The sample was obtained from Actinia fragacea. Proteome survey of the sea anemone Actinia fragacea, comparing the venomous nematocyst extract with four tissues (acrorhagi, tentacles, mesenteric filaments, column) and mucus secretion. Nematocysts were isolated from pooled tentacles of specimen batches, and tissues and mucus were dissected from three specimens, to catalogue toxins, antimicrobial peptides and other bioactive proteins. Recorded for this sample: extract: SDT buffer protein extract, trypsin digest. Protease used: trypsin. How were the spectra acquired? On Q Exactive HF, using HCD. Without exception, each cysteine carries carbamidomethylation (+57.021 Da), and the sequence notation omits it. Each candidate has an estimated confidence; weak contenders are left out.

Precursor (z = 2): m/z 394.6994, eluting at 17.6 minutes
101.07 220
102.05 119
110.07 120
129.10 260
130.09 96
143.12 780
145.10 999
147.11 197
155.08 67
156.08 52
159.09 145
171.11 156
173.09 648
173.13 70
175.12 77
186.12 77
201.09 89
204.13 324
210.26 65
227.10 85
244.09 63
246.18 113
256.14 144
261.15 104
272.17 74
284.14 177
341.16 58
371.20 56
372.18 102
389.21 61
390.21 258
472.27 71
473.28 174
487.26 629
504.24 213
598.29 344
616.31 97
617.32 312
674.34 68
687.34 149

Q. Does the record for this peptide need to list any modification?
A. No, none.

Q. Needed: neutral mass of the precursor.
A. Take the m/z, subtract 1.00728, multiply what remains by 2, and you get 787.384 Da.

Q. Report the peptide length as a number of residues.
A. A total of 7 residues.

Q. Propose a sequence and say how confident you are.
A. TAEPWGK
Certainty: near certain

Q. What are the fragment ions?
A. {"145.10": "a2", "173.09": "b2", "487.26": "y4", "598.29": "y5-18", "204.13": "y2", "129.10": "y1-18", "390.21": "y3", "147.11": "y1", "284.14": "internal PW", "687.34": "y6", "159.09": "imm. W", "256.14": "internal PW-28", "102.05": "imm. E", "616.31": "y5", "130.09": "y1-17", "201.09": "internal AE", "227.10": "internal EP", "186.12": "y2-18", "155.08": "b2-18", "341.16": "internal PWG"}

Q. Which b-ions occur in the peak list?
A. b2.